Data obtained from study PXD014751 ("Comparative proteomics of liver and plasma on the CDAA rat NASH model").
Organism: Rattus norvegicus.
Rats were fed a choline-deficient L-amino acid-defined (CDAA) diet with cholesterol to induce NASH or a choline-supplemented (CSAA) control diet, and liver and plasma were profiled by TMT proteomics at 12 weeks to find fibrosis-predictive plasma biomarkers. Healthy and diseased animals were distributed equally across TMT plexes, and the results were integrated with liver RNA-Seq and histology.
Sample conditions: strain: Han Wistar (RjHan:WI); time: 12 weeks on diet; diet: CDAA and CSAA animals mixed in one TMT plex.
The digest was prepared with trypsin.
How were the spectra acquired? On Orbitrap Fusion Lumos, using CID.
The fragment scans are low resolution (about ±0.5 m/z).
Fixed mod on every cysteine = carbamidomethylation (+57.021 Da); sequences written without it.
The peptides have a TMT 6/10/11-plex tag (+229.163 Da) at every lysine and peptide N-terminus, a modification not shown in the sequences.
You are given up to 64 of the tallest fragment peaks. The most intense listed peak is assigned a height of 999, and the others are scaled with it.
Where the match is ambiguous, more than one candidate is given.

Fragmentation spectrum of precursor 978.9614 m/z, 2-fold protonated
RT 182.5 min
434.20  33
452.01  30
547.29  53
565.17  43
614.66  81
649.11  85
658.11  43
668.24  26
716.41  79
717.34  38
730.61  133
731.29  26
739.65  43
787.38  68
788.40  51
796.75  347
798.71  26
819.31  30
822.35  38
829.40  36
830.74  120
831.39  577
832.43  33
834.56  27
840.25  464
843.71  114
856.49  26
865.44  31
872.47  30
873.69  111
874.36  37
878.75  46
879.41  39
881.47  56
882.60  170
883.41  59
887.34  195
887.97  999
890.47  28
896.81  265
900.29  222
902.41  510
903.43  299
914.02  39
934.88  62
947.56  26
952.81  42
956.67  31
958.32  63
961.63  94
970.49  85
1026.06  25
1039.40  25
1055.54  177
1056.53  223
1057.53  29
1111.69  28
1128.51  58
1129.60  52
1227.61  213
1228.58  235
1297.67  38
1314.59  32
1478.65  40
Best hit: FSHDADPEVSYNSIF - almost certain, 99%
Mods: only the fixed ones | Mass error: -1.1 ppm | Share of listed intensity explained: 33% | Bonds covered: 8 of 14 | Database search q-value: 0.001 | Protein: 26S proteasome non-ATPase regulatory subunit 2 (Psmd2, Q4FZT9) | Protein's organism: Rattus norvegicus | Neutral mass: 1955.908 Da | Specificity: one end was not made by the enzyme
Annotation:
434.20  33 = ?
452.01  30 = ?
547.29  53 = ?
565.17  43 = ?
614.66  81 = ?
649.11  85 = ?
658.11  43 = ?
668.24  26 = ?
716.41  79 = b4
717.34  38 = b4 M+1
730.61  133 = ?
731.29  26 = ?
739.65  43 = ?
787.38  68 = b5
788.40  51 = ?
796.75  347 = b12^2
798.71  26 = ?
819.31  30 = ?
822.35  38 = ?
829.40  36 = y7
830.74  120 = ?
831.39  577 = ?
832.43  33 = ?
834.56  27 = ?
840.25  464 = b13^2
843.71  114 = ?
856.49  26 = ?
865.44  31 = ?
872.47  30 = ?
873.69  111 = ?
874.36  37 = a6
878.75  46 = ?
879.41  39 = ?
881.47  56 = ?
882.60  170 = ?
883.41  59 = ?
887.34  195 = ?
887.97  999 = ?
890.47  28 = ?
896.81  265 = ?
900.29  222 = ?
902.41  510 = b6
903.43  299 = b6 M+1
914.02  39 = ?
934.88  62 = ?
947.56  26 = ?
952.81  42 = ?
956.67  31 = ?
958.32  63 = ?
961.63  94 = ?
970.49  85 = ?
1026.06  25 = ?
1039.40  25 = ?
1055.54  177 = y9
1056.53  223 = ?
1057.53  29 = ?
1111.69  28 = ?
1128.51  58 = b8
1129.60  52 = b8 M+1
1227.61  213 = b9
1228.58  235 = ?
1297.67  38 = ?
1314.59  32 = b10
1478.65  40 = ?